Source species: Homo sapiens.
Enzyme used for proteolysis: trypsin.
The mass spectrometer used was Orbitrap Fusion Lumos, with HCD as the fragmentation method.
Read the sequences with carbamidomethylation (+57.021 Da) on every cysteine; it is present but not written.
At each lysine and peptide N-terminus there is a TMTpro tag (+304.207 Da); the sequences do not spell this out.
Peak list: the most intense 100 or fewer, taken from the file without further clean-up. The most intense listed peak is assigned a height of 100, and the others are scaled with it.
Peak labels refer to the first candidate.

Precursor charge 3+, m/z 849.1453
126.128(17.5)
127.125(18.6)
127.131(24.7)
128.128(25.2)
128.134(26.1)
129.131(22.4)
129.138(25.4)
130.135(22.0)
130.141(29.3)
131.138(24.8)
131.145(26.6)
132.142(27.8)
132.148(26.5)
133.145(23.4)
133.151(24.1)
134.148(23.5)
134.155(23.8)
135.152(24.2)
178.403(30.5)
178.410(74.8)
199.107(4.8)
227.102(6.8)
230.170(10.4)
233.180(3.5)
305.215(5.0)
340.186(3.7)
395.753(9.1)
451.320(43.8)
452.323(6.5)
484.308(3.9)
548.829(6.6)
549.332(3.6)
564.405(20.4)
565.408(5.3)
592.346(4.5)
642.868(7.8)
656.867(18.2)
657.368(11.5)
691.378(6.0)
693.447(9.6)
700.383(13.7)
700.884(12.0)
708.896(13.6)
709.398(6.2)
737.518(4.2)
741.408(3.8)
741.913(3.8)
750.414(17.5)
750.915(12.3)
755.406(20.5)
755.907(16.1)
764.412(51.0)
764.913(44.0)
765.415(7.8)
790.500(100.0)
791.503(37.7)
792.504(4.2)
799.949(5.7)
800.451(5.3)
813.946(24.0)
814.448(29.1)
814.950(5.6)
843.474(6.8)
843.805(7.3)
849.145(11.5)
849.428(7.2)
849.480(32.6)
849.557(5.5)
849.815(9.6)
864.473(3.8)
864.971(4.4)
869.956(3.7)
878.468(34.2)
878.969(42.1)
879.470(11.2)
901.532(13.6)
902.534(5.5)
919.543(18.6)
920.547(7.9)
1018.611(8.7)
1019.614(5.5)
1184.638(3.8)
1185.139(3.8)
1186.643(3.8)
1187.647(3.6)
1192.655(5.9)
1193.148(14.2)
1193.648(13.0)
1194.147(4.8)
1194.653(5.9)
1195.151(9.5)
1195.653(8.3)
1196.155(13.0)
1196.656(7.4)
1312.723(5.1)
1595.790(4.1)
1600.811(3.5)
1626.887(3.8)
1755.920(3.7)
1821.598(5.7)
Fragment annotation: y4 at 790.50, b8++ at 764.41, b8++ iso1 at 764.91, y1 at 451.32, b10++ iso1 at 878.97, y4 iso1 at 791.50, b10++ at 878.47, precursor+++ iso1 at 849.48, reporter at 130.14, b9++ iso1 at 814.45, reporter at 132.14, reporter at 131.15, reporter at 132.15, reporter at 128.13, reporter at 129.14, reporter at 128.13, reporter at 131.14, reporter at 127.13, reporter at 135.15, reporter at 133.15, b9++ at 813.95, reporter at 134.16, reporter at 134.15, reporter at 133.15, reporter at 129.13, reporter at 130.14, b8-H2O++ at 755.41, y2 at 564.41, reporter at 127.13, y5 at 919.54, b6++ at 656.87, reporter at 126.13, b8-H2O++ iso1 at 755.91, b7++ at 700.38, y5-H2O at 901.53, b7++ iso1 at 700.88, b6++ iso1 at 657.37, precursor+++ at 849.15, b10++ iso2 at 879.47, precursor+++ iso2 at 849.82, y3 at 693.45, y4++ at 395.75, y6 at 1018.61, y5 iso1 at 920.55, b8++ iso2 at 765.42, precursor-NH3+++ iso1 at 843.81, precursor-NH3+++ at 843.47, internal EP at 227.10, b4++ at 548.83, y1 iso1 at 452.32, b7-H2O++ at 691.38, b9++ iso2 at 814.95, y5-H2O iso1 at 902.53, y6 iso1 at 1019.61, y2 iso1 at 565.41, b6 at 1312.72, tag ion at 305.22, internal EP-CO at 199.11, b5++ at 592.35, y4 iso2 at 792.50, b1 at 737.52, b3++ at 484.31, b9 at 1626.89, b10-NH3++ at 869.96, internal PEI at 340.19, b10 at 1755.92, b4++ iso1 at 549.33
Matches:
#1 KTEESESQVEPEIK, probability 0.99
Formula: C92[13C]21H188N20[15N]6O38
Precursor error: +1.4 ppm
Share of listed intensity explained: 79%
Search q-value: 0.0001
Source protein: Sentrin-specific protease 6 (SENP6, Q9GZR1)
Organism: Homo sapiens
Observed mass: 2544.414 Da